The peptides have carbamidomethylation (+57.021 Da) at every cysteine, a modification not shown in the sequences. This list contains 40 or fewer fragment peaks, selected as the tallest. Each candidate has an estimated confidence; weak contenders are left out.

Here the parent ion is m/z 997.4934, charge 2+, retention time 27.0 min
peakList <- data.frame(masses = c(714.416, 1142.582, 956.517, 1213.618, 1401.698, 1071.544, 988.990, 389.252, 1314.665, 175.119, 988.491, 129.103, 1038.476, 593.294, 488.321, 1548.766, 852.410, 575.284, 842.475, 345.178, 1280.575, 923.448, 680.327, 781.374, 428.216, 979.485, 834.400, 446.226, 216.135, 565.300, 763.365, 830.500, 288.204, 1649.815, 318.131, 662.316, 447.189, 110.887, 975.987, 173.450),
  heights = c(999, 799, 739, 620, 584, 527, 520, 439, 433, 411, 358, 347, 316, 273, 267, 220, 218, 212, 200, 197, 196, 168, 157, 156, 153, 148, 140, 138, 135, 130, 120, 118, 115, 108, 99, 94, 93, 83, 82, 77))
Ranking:
* KSETFSTAADNQPEVTIR: 0.99
Modifications: none | Molecular formula: C84H136N24O32 | Monoisotopic mass: 1992.9752 Da | Matched intensity: 92% | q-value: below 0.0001 | Order not shown by the fragments: K1-S2, P13-E14
Peak annotations:
175.119 y1 +R
288.204 y2 +I
389.252 y3 +T
488.321 y4 +V
714.416 y6 +PE
842.475 y7 +Q
956.517 y8 +N
1071.544 y9 +D
1142.582 y10 +A
1213.618 y11 +A
1314.665 y12 +T
1401.698 y13 +S
1548.766 y14 +F
1649.815 y15 +T
216.135 b2 +KS
345.178 b3 +E
446.226 b4 +T
593.294 b5 +F
680.327 b6 +S
781.374 b7 +T
852.410 b8 +A
923.448 b9 +A
1038.476 b10 +D
1280.575 b12 +NQ
428.216 b4-H2O
575.284 b5-H2O
662.316 b6-H2O
763.365 b7-H2O
834.400 b8-H2O
565.300 a5
988.491 prec-H2O 2+
988.990 prec-NH3 2+
318.131 int SET

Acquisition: Recorded for this sample: organism: mouse cecal microbiota; treatment: 100% U-13C glucose labelling; medium: deoxygenated M9 medium with 0.3 g/L sodium thioglycolate; setting: anaerobic incubation. Enzyme: trypsin. Acquisition: HCD on Orbitrap Fusion Lumos.